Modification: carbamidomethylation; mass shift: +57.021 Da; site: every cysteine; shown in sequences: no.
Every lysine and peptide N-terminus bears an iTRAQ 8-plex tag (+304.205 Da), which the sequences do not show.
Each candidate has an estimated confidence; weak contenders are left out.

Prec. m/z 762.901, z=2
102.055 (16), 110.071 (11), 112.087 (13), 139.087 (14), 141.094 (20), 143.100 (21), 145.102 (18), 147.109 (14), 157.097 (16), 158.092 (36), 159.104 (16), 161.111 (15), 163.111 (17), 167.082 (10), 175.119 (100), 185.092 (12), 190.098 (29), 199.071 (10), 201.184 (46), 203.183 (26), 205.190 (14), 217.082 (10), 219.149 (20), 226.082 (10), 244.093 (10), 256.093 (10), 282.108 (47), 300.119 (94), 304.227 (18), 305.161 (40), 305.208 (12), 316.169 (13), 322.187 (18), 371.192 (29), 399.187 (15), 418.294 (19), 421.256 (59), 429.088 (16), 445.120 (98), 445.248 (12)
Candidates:
1) IGSENPSDVFR (prob. 90%)
Explained intensity: 46%
Backbone bonds with an ion: 4 of 10
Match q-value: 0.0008
Protein match: Ubiquitin carboxyl-terminal hydrolase (Usp13, A0ABK0M4U5)
Position in protein: 462-472
Order not fixed by the main ion series: G2-D8
Assignments: 175.119 is y1, 322.187 is y2, 421.256 is y3, 418.294 is b1, 158.092 is y1-NH3, 305.161 is y2-NH3, 282.108 is int. PSD-H2O, 300.119 is int. PSD, 399.187 is int. PSDV, 102.055 is immonium E, 112.087 is immonium R-NH3, 305.208 is tag ion

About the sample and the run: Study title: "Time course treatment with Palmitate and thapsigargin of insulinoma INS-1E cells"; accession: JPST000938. Sample source (organism): Rattus rattus. The sample: material: INS-1E insulinoma cells; strain: INS-1E. Proteins were subjected to digestion with trypsin. MS2 spectra: HCD, acquired on LTQ Orbitrap Velos.